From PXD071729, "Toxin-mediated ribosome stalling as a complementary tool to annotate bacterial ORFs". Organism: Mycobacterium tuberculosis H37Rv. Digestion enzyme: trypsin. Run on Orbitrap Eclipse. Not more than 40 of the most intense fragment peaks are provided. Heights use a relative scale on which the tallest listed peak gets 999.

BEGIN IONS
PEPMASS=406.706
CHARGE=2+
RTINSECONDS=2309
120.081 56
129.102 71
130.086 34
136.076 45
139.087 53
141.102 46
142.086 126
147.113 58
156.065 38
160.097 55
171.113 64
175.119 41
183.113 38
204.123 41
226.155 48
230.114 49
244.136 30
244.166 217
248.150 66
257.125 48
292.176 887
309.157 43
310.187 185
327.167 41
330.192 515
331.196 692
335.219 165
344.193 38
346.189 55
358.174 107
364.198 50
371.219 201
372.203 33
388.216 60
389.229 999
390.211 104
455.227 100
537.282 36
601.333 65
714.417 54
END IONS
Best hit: AGFAYQR - fairly high
Chemical formula: C37H53N11O10 | Theoretical neutral mass: 811.3977 Da | Intensity explained: 3% | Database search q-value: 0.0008 | Protein: Probable conserved transmembrane protein (Rv2772c, I6YA75) | Residues: 65-71 | Organism: Mycobacterium tuberculosis | Neutral mass: 811.397 Da | Order taken from the database: A1-F3, A4-Q6
Assigned peaks: {"y1": 175.119, "y4": 537.282, "F immonium": 120.081, "Y immonium": 136.076}